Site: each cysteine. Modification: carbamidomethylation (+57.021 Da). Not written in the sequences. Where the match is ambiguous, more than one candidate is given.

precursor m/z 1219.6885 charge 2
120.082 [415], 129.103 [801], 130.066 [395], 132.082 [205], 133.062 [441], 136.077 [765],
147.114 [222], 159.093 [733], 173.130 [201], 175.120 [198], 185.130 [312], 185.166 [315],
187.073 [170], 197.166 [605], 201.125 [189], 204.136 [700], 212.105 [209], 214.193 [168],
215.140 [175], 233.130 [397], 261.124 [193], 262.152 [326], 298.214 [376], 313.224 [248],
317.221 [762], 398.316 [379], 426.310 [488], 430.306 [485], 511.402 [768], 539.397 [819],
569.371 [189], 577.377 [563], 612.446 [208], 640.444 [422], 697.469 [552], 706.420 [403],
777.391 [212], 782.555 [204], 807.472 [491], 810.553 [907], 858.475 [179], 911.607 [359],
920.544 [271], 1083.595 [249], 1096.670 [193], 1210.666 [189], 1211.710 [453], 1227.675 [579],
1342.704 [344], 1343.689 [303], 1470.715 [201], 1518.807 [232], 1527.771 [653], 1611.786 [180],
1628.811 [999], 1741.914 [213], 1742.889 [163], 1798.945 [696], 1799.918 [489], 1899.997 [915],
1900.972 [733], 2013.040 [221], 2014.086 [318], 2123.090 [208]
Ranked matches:
#1 KIALITGITGQDGSYLTEFLLGK, probability 0.99
Modified residues: none
Formula: C112H184N26O34
Calculated mass: 2437.3468 Da
Precursor mass error: +6.4 ppm
Bond coverage: 17 of 22
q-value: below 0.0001
Source protein: GDP-mannose 4,6 dehydratase 2 (MUR1, P93031)
Location: 29-51
Organism: Arabidopsis thaliana
What each peak is:
120.082 → immonium F
129.103 → y1-H2O
136.077 → immonium Y
147.114 → y1
185.130 → int(IA)
204.136 → y2
214.193 → a2
215.140 → int(IT)
298.214 → int(IAL)
313.224 → b3
317.221 → y3
398.316 → a4
426.310 → b4
430.306 → y4
511.402 → a5
539.397 → b5
577.377 → y5
612.446 → a6
640.444 → b6
697.469 → b7
706.420 → y6
782.555 → a8
807.472 → y7
810.553 → b8
858.475 → b17-NH3 2+
911.607 → b9
920.544 → y8
1096.670 → b11
1210.666 → p-H2O 2+
1211.710 → b12
1227.675 → y11
1342.704 → y12
1518.807 → b15
1527.771 → y14
1611.786 → y15-NH3
1628.811 → y15
1741.914 → y16
1798.945 → y17
1899.997 → y18
2013.040 → y19

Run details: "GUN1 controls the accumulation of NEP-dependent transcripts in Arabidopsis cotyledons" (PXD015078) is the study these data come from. In terms of species, the sample is from Arabidopsis thaliana. The sample: strain: Col-0; genotype: wild type; material: seedlings (cotyledons); treatment: lincomycin; time: 6 days after sowing; extract: soluble protein fraction. The proteins were cleaved with trypsin. Which instrument? Q Exactive.